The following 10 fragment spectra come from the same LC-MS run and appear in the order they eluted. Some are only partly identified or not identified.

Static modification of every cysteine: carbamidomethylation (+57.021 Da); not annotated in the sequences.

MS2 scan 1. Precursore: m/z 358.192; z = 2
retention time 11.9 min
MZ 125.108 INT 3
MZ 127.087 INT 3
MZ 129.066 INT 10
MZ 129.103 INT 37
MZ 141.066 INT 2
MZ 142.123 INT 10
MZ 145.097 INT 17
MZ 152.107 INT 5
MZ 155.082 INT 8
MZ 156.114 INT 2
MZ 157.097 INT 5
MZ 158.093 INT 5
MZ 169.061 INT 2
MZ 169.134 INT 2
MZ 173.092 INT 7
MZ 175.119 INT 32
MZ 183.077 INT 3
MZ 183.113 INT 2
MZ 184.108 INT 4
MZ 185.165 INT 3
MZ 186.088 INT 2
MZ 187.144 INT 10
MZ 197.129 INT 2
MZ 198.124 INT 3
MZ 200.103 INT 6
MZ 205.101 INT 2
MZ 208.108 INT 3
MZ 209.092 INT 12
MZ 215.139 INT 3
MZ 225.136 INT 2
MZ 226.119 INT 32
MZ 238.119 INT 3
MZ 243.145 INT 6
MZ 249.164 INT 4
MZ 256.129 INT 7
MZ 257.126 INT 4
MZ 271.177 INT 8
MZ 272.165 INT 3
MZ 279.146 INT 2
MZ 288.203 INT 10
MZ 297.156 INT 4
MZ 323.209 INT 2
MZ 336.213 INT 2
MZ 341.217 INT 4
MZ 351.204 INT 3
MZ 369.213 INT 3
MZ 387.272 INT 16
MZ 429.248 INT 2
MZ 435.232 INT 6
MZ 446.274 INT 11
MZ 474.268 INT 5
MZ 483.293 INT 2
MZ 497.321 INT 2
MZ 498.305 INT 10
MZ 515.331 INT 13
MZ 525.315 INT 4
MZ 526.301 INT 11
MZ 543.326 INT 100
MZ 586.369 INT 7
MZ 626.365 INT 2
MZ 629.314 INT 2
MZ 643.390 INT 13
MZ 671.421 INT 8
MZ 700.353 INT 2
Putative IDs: not identified
Observed mass: 714.369 Da
Part of the spectrum fits: AGAQVIR/2 at m/z 357.72, with 129.066: b2, 175.119: y1, 200.103: b3, 288.203: y2, 387.272: y3, 515.331: y4, 586.369: y5, 643.390: y6

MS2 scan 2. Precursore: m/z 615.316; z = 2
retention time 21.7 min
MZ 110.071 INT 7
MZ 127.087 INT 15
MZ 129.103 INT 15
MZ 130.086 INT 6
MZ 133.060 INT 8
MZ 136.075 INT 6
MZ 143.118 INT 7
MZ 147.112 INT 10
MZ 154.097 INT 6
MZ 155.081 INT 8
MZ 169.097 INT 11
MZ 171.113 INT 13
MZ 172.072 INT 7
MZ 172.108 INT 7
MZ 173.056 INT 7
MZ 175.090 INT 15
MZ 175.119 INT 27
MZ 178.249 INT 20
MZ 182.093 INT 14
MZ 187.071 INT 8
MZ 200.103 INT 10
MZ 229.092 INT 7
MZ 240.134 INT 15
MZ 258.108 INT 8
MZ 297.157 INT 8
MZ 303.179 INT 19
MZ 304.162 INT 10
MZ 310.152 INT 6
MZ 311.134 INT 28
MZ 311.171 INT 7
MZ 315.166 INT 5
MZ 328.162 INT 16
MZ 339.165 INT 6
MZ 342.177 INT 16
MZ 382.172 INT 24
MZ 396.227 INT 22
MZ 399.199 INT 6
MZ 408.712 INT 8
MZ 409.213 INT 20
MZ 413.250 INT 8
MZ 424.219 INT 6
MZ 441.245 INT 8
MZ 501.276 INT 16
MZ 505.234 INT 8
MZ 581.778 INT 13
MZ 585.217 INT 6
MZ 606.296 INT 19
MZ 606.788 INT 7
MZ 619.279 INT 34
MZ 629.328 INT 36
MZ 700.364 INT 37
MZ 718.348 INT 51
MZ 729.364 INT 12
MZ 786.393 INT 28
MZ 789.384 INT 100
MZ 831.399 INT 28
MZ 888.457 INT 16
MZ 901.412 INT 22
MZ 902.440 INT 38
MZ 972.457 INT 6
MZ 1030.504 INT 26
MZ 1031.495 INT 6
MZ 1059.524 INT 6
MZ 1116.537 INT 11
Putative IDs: no reliable match
Observed mass: 1228.617 Da
Part of the spectrum fits: QAQAMAPVEER/2 at m/z 615.30, with 175.119: y1, 200.103: b2, 304.162: y2, 328.162: b3, 399.199: b4, 629.328: y5, 700.364: y6, 831.399: y7, 902.440: y8, 1030.504: y9

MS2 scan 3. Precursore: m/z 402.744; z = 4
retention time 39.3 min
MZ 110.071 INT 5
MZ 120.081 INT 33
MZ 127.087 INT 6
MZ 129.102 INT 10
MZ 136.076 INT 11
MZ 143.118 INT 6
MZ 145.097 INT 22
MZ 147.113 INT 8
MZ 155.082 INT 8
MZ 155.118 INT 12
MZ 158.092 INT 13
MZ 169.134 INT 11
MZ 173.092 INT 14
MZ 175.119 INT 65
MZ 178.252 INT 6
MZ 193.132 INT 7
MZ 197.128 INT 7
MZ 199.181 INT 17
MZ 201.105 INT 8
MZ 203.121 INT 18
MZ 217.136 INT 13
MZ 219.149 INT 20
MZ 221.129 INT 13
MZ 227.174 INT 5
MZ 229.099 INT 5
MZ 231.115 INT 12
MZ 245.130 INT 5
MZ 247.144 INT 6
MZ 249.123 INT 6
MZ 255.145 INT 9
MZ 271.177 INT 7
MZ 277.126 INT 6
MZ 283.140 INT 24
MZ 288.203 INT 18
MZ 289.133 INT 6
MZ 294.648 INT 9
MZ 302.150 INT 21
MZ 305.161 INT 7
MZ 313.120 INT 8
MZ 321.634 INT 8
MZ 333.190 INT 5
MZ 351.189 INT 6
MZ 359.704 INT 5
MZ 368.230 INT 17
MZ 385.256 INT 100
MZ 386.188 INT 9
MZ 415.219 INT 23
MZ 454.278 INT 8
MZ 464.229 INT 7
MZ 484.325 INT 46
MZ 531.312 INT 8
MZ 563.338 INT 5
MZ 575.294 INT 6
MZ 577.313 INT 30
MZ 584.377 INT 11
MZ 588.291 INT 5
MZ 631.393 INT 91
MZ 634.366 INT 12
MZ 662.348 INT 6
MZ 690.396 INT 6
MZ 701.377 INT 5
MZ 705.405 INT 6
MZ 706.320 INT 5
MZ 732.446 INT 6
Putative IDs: unknown
Observed mass: 1606.947 Da

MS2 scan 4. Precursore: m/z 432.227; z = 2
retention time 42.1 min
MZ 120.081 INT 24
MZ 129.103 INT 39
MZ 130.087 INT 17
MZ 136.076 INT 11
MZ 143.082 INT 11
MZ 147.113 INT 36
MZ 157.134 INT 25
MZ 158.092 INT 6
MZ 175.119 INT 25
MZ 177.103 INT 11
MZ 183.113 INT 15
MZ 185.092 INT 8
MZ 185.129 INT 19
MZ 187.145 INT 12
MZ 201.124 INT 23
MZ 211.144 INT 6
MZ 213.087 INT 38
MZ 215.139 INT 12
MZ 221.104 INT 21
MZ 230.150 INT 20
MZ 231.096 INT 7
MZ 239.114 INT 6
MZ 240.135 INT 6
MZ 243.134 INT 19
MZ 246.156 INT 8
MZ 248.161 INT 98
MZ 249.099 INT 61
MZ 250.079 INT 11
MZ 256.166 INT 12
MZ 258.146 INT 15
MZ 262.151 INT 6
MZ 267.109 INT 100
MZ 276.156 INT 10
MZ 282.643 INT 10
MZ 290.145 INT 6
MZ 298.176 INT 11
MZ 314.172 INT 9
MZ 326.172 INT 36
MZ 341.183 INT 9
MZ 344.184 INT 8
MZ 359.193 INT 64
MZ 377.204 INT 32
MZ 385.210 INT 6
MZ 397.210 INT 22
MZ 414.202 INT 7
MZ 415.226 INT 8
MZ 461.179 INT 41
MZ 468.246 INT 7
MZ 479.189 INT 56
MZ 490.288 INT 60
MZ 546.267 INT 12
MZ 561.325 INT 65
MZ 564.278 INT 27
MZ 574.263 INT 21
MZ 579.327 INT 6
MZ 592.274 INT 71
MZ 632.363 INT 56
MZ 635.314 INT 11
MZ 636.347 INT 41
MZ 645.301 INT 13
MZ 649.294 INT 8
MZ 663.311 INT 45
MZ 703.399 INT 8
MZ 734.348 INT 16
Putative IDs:
  KTDCLAR [0.25]
  SIPEGMTK picked at isotope +1 [0.10]
Observed mass: 862.439 Da
Assignments (first sequence): 158.092: y1-NH3, 175.119: y1, 230.150: b2, 246.156: y2
Probable second peptide in the scan: EHPDLAAALETK/3 at m/z 432.23, with 147.113: y1, 248.161: y2, 267.109: b2, 377.204: y3, 479.189: b4, 490.288: y4, 561.325: y5, 592.274: b5, 632.363: y6, 663.311: b6, 703.399: y7, 734.348: b7

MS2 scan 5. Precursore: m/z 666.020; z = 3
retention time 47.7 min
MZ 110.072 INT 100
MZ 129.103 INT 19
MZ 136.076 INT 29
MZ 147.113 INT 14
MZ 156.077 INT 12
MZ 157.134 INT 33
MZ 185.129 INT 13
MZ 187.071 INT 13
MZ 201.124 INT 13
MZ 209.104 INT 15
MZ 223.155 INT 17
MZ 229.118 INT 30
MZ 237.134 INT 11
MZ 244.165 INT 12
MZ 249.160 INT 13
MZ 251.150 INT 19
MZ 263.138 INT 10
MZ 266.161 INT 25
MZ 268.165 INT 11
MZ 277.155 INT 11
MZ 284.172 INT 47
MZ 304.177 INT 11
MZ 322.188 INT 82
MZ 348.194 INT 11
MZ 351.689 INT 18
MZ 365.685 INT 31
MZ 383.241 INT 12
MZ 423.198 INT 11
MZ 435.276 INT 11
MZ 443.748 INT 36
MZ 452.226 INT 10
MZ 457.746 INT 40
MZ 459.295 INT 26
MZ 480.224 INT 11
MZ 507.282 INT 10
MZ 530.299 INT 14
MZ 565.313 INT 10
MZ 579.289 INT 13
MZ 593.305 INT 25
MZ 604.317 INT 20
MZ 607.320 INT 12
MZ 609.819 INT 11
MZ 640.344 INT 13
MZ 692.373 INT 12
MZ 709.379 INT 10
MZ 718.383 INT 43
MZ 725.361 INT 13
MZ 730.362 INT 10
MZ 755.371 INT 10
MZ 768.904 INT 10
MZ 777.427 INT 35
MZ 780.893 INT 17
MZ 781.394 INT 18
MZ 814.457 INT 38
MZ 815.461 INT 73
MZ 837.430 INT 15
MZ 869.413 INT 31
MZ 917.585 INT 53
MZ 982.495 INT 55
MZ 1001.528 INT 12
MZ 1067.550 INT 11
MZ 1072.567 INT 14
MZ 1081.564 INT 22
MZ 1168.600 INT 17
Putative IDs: no peptide assigned
Observed mass: 1995.038 Da

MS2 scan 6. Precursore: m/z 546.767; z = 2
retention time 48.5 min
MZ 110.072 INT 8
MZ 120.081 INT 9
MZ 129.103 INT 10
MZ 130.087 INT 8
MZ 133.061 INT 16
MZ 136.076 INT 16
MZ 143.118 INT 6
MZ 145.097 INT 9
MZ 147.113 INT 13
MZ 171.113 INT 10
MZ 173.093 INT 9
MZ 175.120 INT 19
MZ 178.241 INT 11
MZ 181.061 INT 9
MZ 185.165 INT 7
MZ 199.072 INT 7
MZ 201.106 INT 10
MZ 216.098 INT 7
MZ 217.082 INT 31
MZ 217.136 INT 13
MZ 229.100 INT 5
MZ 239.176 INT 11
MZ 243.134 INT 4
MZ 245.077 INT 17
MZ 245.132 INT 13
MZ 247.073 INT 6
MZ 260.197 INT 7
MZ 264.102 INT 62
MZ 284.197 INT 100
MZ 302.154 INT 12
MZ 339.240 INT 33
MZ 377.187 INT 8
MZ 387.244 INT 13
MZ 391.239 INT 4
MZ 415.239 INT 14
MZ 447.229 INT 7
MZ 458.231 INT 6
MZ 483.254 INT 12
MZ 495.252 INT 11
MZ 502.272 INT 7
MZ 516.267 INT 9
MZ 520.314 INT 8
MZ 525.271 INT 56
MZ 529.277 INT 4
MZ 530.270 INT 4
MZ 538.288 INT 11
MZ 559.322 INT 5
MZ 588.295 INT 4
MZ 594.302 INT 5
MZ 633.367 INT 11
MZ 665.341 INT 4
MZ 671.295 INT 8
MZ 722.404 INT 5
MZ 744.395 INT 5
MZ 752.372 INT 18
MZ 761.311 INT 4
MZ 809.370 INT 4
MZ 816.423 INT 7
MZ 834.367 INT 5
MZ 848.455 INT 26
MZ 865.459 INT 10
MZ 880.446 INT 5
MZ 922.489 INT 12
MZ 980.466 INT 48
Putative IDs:
  DESQLEMIK [0.85]
Theoretical neutral mass: 1091.5169 Da
Observed mass: 1091.519 Da
Assignments: 129.103: y1-H2O, 130.087: y1-NH3, 147.113: y1, 217.082: a2, 245.077: b2, 260.197: y2, 391.239: y3, 502.272: y4-H2O, 633.367: y5, 744.395: y6-NH3, 848.455: y7

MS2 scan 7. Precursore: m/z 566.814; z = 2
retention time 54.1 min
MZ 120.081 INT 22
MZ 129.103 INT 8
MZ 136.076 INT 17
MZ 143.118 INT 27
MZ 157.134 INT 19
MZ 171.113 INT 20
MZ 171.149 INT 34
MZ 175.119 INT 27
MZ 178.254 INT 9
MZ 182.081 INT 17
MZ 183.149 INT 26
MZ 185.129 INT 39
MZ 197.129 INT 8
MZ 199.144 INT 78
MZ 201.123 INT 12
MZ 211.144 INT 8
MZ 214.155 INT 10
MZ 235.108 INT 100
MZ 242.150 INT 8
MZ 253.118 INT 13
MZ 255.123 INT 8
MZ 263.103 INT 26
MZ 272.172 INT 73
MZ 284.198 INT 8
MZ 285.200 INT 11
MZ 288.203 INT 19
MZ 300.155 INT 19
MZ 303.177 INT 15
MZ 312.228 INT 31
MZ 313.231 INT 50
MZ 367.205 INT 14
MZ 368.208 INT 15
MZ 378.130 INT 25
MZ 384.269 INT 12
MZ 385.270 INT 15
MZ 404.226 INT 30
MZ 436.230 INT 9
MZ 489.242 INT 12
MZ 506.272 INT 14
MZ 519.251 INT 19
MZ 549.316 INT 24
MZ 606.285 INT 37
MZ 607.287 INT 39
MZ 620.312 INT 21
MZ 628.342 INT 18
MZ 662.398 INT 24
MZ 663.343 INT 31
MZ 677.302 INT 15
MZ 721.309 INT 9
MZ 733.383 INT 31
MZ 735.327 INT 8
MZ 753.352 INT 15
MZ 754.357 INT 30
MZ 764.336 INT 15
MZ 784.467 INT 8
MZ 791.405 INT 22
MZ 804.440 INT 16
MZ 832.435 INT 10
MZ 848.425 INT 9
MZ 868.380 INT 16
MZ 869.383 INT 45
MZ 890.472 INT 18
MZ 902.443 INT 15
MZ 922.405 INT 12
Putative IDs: no peptide assigned
Observed mass: 1131.613 Da
Part of the spectrum fits: IHGGAIIISASGMADAGR/3 at m/z 566.29, with 175.119: y1, 303.177: y3, 436.230: b5, 489.242: y5, 549.316: b6, 662.398: b7, 677.302: y7, 764.336: y8, 922.405: y10

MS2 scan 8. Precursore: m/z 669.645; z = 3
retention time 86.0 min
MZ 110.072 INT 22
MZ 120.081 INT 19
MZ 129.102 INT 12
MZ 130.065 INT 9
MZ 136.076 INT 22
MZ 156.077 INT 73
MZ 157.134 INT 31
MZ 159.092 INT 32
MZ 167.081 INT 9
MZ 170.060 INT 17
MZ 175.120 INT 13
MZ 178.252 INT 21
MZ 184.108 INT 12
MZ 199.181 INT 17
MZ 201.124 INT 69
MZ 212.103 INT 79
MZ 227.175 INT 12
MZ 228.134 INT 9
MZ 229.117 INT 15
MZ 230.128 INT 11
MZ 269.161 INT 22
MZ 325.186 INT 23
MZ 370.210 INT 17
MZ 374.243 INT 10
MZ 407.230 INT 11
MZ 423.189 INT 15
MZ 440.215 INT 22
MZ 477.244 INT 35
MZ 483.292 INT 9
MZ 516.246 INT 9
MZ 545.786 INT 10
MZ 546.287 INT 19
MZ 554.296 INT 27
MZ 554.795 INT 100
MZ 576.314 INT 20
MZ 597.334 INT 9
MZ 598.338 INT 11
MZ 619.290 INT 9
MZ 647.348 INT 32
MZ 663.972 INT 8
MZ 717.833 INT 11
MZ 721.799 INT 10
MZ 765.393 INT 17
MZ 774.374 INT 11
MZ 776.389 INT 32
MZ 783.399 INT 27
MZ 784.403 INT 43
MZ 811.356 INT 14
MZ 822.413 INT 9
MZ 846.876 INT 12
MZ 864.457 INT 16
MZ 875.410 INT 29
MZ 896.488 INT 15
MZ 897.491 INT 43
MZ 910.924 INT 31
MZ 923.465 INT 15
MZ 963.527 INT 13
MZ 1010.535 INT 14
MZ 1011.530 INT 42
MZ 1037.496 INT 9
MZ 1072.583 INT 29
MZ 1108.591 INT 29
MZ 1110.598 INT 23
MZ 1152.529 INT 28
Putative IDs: none found
Observed mass: 2005.913 Da

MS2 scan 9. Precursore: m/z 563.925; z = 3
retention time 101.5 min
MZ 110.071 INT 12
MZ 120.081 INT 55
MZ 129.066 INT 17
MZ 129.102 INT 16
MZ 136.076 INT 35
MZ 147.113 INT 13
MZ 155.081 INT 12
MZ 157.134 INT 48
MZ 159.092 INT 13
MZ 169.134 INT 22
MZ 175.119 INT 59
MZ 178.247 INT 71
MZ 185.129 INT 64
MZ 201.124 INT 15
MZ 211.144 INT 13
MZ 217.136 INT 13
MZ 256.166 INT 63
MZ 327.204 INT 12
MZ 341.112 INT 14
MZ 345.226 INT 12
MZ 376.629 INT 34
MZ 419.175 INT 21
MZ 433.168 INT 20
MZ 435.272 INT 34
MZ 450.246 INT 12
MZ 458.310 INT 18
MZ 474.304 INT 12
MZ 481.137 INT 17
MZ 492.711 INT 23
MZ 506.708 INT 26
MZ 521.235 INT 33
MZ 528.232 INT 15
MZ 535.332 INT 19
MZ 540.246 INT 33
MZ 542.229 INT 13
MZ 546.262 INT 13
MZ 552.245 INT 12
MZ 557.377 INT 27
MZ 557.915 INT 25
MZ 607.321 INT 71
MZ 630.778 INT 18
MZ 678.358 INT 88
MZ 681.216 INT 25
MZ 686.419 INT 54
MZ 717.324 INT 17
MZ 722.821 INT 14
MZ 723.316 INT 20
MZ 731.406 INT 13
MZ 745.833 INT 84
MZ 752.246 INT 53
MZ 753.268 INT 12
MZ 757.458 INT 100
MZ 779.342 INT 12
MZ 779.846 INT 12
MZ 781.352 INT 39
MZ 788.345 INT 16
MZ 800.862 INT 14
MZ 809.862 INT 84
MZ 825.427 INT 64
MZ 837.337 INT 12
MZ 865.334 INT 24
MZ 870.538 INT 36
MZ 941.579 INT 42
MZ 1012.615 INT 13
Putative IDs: none found
Observed mass: 1688.753 Da

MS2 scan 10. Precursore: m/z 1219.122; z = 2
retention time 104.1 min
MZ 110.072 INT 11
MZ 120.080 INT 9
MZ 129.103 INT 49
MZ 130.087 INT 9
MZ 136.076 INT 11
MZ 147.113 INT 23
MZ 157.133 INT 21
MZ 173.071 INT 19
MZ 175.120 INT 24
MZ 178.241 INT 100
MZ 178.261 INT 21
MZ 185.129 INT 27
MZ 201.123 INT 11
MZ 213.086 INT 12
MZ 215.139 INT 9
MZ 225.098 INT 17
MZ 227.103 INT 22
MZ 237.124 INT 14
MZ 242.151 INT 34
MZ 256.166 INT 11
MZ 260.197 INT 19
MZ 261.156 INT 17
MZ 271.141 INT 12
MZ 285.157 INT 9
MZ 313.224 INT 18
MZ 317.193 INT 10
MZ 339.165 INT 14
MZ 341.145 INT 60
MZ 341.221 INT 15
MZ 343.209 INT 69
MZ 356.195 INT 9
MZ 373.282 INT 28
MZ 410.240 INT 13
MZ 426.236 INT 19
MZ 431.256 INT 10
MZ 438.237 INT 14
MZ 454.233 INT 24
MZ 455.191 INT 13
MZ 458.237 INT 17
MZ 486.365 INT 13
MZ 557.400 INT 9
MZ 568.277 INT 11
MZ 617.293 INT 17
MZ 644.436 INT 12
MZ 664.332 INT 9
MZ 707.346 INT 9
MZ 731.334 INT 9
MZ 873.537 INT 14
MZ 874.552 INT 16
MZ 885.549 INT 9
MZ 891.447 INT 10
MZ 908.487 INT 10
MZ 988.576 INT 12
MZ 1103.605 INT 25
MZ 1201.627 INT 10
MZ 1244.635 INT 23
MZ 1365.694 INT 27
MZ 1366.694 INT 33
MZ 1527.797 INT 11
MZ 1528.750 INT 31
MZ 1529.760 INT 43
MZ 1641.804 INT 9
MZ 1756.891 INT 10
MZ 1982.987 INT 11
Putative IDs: none found
Observed mass: 2436.229 Da

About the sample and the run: Sampled organism(s): Moorella thermoacetica ATCC 39073. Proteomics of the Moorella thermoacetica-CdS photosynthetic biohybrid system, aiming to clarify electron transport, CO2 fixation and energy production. Sample conditions: strain: ATCC 39073. Protein cleavage by trypsin. Instrument: Orbitrap Fusion Lumos (fragmentation by HCD).